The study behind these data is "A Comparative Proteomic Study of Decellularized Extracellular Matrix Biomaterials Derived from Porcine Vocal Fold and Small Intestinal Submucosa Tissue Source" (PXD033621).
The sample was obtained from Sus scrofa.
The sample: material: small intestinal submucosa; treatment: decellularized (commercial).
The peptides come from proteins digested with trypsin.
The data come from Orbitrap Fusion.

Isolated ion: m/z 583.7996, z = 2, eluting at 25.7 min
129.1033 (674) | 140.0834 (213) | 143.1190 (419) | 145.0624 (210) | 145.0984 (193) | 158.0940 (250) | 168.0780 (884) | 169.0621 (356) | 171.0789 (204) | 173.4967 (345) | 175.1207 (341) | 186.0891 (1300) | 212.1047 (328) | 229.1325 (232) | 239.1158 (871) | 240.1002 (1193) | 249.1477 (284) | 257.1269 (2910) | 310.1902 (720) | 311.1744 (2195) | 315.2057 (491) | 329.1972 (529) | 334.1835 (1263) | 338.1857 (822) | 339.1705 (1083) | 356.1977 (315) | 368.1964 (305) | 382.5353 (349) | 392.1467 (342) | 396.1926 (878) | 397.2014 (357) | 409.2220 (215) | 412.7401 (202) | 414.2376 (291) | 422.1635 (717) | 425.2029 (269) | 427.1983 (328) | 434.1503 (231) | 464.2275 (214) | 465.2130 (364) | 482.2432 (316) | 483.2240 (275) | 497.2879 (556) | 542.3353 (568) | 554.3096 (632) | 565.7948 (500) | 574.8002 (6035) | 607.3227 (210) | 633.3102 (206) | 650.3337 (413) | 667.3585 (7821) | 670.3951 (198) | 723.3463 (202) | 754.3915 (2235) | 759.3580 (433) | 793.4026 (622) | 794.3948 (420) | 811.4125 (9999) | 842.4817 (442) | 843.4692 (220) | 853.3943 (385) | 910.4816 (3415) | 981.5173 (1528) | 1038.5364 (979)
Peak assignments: 158.09 -> a_2; 168.08 -> b_2-H2O; 169.06 -> b_2-NH3; 175.12 -> y_1; 186.09 -> b_2; 329.20 -> y_3; 334.18 -> y_7^2; 339.17 -> internal-P[Oxidation]GAP; 396.19 -> internal-P[Oxidation]GAPG; 409.22 -> y_4-NH3; 482.24 -> b_5-H2O; 483.22 -> b_5-NH3; 497.29 -> y_5; 554.31 -> y_6; 574.80 -> precursor-H2O^2; 650.33 -> y_7-NH3; 667.36 -> y_7; 723.35 -> b_8-H2O; 981.52 -> y_10
Peptide matches:
1. GQKGEP[Oxidation]GAPGPR 0.90
PTMs: oxidation on P6
Molecular formula: C48H79N17O17
Explained intensity: 40%
Observed mass: 1165.585 Da
Stretches of unproven order: G1-Q2, K3-E5, A8-P9, G10-P11